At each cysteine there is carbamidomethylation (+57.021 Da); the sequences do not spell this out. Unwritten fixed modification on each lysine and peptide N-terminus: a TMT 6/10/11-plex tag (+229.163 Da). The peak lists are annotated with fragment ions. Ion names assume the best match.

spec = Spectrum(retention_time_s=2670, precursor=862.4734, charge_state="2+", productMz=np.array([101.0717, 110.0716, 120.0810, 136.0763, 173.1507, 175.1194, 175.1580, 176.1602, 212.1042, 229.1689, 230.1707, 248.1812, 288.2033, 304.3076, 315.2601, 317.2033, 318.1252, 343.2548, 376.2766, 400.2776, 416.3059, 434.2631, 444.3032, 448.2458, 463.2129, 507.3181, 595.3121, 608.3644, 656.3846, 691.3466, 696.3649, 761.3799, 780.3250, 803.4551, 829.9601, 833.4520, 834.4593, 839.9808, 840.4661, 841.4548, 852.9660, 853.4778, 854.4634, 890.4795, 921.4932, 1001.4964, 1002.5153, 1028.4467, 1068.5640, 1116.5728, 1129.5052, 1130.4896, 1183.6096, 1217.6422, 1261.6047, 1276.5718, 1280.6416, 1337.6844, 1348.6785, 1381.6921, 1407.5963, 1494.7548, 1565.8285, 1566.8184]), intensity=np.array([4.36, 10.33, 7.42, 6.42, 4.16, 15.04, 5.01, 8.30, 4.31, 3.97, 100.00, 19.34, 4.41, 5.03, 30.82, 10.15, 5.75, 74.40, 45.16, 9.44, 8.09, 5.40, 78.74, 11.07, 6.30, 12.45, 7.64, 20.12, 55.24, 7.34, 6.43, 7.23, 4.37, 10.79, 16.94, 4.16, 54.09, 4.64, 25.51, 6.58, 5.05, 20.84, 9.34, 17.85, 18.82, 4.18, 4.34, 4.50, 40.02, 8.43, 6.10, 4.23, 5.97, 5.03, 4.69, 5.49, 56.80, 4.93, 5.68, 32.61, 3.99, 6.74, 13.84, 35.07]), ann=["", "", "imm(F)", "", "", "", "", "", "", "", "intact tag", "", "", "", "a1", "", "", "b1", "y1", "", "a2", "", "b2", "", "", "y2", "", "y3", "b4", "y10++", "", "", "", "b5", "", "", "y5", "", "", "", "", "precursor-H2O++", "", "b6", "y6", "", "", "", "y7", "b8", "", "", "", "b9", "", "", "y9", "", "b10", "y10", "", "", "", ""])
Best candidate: ITPDFSPETMK
Posterior probability: 99%
PTMs: only the fixed ones
Calculated monoisotopic mass: 1722.9268 Da

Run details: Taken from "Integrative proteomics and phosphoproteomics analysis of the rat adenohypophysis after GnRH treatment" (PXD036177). The sample under study is from Rattus norvegicus. The sample: material: adenohypophysis; multiplexed conditions: negative control and GnRH (gonadorelin) treated. Proteolytic enzyme: trypsin. The instrument in this experiment was Q Exactive HF; ions were fragmented by HCD.